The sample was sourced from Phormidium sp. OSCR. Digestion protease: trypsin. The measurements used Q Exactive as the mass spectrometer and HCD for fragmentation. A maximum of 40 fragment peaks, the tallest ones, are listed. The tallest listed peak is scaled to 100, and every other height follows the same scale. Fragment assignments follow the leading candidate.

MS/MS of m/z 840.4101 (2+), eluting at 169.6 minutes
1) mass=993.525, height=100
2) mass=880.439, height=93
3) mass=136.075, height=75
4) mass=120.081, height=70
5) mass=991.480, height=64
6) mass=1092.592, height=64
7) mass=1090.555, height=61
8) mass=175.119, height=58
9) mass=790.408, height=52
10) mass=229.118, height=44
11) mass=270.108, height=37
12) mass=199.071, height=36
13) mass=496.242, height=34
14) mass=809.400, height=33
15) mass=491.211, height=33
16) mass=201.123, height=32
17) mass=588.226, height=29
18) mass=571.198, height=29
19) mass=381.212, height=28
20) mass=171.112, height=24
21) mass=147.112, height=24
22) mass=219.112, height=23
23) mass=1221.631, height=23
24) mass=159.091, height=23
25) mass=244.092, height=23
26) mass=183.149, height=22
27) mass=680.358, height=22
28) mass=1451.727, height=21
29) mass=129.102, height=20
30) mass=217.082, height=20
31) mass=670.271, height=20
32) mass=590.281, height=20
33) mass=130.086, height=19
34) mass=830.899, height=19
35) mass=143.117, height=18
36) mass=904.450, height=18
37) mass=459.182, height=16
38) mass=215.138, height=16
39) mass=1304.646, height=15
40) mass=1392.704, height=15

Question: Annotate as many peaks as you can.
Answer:
y1-H2O: 129.102
y1-NH3: 130.086
imm. Y: 136.075
y1: 147.112
b2-H2O: 199.071
y2-NH3: 201.123
b2: 217.082
internal-EV: 229.118
internal-NE: 244.092
b3-H2O: 270.108
y3: 381.212
b5: 459.182
y4: 496.242
b6-NH3: 571.198
b6: 588.226
b7-NH3: 670.271
y6: 680.358
y7: 809.400
y8: 880.439
y9: 993.525
y10: 1092.592
y11: 1221.631
y13: 1392.704

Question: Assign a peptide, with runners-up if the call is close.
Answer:
1. DTAGNEVIAEAIDYAK, probability 0.99

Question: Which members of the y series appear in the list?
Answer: y1, y3, y4, y6, y7, y8, y9, y10, y11 and y13.

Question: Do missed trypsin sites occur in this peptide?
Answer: No missed cleavages.

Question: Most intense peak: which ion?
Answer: Ion: y9. m/z: 993.525. Corresponds to the last 9 residues (IAEAIDYAK), charge 1+.